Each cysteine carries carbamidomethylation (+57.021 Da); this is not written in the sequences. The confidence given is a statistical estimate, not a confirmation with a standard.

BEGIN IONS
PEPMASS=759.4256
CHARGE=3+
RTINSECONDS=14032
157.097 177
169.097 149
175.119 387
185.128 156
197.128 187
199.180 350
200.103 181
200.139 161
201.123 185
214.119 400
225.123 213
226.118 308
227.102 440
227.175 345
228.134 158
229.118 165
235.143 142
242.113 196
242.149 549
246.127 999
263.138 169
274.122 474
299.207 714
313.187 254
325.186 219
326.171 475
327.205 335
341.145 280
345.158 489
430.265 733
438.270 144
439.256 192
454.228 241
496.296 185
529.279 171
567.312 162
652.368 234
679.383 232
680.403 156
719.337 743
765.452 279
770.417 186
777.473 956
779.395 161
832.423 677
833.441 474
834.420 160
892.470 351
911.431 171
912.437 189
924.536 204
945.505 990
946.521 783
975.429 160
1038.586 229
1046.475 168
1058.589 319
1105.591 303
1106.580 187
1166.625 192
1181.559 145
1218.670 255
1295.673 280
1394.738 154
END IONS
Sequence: VGGIPEVLPENLIILCEPSVK (confidence 99%)
PTMs: only the fixed ones
Calculated monoisotopic mass: 2275.2498 Da
Matched intensity: 39%
Backbone bonds with an ion: 11 of 20
Protein: Phosphatidylinositol N-acetylglucosaminyltransferase subunit A (PIGA, P37287)
Organism: Homo sapiens
Neutral mass: 2275.255 Da
Annotation:
b(2): 157.097
b(3): 214.119
internal GGI: 228.134
a(4): 299.207
internal GGIP: 325.186
internal PEV: 326.171
b(4): 327.205
internal PEN: 341.145
y(4): 430.265
internal IPEV: 439.256
internal LPEN: 454.228
internal PENLI: 567.312
b(7): 652.368
y(6): 719.337
b(8): 765.452
y(7): 832.423
y(8): 945.505
y(9): 1058.589
b(11): 1105.591
b(12): 1218.670

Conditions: Source species: Homo sapiens. Sample details: material: cell line; strain: JHOS2. Peptides were generated by digestion with trypsin. Fragmentation: HCD.